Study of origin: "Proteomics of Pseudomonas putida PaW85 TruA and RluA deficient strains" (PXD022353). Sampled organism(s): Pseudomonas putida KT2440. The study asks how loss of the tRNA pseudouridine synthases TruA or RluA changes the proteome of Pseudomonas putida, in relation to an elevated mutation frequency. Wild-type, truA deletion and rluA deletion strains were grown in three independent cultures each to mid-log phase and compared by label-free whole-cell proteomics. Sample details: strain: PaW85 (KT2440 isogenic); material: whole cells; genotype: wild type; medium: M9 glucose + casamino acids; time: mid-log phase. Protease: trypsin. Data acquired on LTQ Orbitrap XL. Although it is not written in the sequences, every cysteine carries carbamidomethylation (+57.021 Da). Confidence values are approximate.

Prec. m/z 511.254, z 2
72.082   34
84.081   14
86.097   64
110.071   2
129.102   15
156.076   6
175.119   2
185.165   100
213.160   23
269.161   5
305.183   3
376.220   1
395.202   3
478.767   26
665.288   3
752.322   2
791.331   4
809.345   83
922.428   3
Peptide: VIGSCEAGTK 99%
Theoretical neutral mass: 1020.4910 Da; Precursor neutral mass: 1020.493 Da; Order not shown by the fragments: C5-E6, G8-K10
Marked peaks: 72.08 imm V | 84.08 imm K-NH3 | 86.10 imm L/I | 129.10 y1-H2O | 185.17 a2 | 213.16 b2 | 305.18 y3 | 376.22 y4 | 665.29 y6 | 752.32 y7 | 791.33 y8-H2O | 809.35 y8 | 922.43 y9